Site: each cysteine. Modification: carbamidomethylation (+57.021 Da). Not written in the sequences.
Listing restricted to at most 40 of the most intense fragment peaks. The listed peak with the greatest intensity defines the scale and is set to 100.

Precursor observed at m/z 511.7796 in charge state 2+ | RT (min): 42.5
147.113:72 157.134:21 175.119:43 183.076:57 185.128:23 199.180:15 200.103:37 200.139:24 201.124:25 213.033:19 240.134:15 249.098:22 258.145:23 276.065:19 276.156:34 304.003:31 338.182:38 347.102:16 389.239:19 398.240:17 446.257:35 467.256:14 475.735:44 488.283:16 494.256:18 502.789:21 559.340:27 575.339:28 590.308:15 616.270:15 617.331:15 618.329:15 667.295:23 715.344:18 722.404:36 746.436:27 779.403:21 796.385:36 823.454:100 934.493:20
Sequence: AQTYLGIEK, probability 99%
Precursor error: +0.2 ppm; Bond coverage: 7 of 8; Organism: Bos taurus; Observed mass: 1021.545 Da
Fragment matches: 147.113 y1, 276.156 y2, 389.239 y3, 446.257 y4, 559.340 y5, 722.404 y6, 823.454 y7, 200.103 b2, 258.145 y2-18, 934.493 y8-17, 467.256 y8-18^2+, 183.076 b2-17

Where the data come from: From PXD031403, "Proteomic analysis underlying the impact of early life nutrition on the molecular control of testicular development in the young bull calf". The sample derives from Bos taurus. The sample: material: testes parenchyma. The sample was digested using trypsin. MS instrument: Q Exactive | fragmentation: HCD.